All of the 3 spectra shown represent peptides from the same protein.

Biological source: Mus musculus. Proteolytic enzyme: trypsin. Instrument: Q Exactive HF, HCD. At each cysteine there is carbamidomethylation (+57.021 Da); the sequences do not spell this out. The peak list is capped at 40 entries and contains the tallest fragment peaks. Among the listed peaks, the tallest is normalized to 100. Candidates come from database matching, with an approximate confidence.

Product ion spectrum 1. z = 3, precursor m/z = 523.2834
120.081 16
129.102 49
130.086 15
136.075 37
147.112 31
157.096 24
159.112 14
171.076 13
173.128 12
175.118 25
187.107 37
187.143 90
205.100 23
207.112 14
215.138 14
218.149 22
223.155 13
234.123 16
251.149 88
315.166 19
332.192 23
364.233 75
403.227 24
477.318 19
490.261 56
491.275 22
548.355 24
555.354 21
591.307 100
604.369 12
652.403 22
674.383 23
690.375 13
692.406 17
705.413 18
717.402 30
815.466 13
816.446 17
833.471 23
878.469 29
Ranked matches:
  LHILASGADVTSANAK: 99%
Ion assignments:
129.10	y1-H2O
130.09	y1-NH3
147.11	y1
218.15	y2
223.16	a2
251.15	b2
315.17	y3-NH3
332.19	y3
364.23	b3
403.23	y4
477.32	b4
490.26	y5
548.36	b5
591.31	y6
690.38	y7
692.41	b7
878.47	b9

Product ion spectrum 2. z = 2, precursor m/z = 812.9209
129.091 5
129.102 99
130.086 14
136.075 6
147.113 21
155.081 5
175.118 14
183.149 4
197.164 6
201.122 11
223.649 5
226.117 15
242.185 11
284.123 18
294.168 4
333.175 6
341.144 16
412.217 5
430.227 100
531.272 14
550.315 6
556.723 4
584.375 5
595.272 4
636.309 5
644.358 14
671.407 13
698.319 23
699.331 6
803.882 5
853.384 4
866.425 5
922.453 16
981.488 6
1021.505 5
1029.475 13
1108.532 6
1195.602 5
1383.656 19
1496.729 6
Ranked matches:
  KLSSTSVYDLTPGEK: 99%
Ion assignments:
129.10	y1-H2O
130.09	y1-NH3
136.08	immonium Y
147.11	y1
155.08	int PG
201.12	int LS
242.19	b2
284.12	int PGE
333.18	y3
412.22	y4-H2O
430.23	y4
531.27	y5
644.36	y6
922.45	y8
981.49	b9
1021.51	y9
1108.53	y10
1195.60	b11
1383.66	y13
1496.73	y14

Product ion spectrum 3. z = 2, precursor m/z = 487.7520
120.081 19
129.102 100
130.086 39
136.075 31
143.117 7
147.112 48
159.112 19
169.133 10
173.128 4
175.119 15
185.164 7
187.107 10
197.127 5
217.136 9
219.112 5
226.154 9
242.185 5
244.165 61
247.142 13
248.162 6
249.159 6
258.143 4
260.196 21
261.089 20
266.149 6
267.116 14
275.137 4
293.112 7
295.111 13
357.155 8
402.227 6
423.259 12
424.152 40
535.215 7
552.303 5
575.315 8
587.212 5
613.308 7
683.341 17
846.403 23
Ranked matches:
  KYMEYLK: 99%
Ion assignments:
129.10	y1-H2O
130.09	y1-NH3
136.08	immonium Y
147.11	y1
242.19	y2-H2O
260.20	y2
275.14	b2-NH3
423.26	y3
424.15	int YME
535.22	b4-NH3
552.30	y4
587.21	int YMEY
683.34	y5
846.40	y6

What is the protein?
Bromodomain adjacent to zinc finger domain protein 1A (Baz1a, O88379).